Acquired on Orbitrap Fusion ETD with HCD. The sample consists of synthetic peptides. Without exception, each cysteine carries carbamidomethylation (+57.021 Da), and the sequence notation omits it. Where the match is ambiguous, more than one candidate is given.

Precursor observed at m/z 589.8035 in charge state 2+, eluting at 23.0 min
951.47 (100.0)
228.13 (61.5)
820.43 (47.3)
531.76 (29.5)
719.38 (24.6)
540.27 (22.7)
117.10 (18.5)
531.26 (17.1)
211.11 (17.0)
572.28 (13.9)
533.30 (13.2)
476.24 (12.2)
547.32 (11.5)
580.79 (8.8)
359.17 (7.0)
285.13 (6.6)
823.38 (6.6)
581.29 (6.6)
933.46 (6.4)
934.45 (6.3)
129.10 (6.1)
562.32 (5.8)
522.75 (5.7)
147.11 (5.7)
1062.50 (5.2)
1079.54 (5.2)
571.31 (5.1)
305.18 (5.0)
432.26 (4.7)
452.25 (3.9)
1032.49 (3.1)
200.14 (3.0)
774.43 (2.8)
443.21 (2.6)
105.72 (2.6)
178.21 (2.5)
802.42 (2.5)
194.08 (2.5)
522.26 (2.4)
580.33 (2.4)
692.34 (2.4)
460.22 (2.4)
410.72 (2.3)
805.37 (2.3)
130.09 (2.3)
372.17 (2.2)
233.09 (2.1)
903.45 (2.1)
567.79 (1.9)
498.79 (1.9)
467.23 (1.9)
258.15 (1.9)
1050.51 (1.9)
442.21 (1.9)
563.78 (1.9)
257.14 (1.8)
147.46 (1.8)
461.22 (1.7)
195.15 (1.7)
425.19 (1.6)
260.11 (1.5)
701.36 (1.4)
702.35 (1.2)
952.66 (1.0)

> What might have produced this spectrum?
VQMTWTREK
Match confidence: almost certain, 99%

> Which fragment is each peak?
147.11	y1
432.26	y3
533.30	y4
719.38	y5
820.43	y6
410.72	y6^2+
951.47	y7
476.24	y7^2+
1079.54	y8
540.27	y8^2+
228.13	b2
359.17	b3
460.22	b4
903.45	b7
1032.49	b8
129.10	y1-18
130.09	y1-17
258.15	y2-18
802.42	y6-18
933.46	y7-18
934.45	y7-17
1062.50	y8-17
531.26	y8-18^2+
531.76	y8-17^2+
211.11	b2-17
442.21	b4-18
200.14	a2
580.79	prec-18^2+
581.29	prec-17^2+
233.09	int(MT)
260.11	int(QM)

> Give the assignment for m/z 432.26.
Ion: y3. m/z: 432.26. Corresponds to the last 3 residues (REK), charge 1+.

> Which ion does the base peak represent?
The peak at m/z 951.47 belongs to y7, i.e. the last 7 residues (MTWTREK), charge 1+.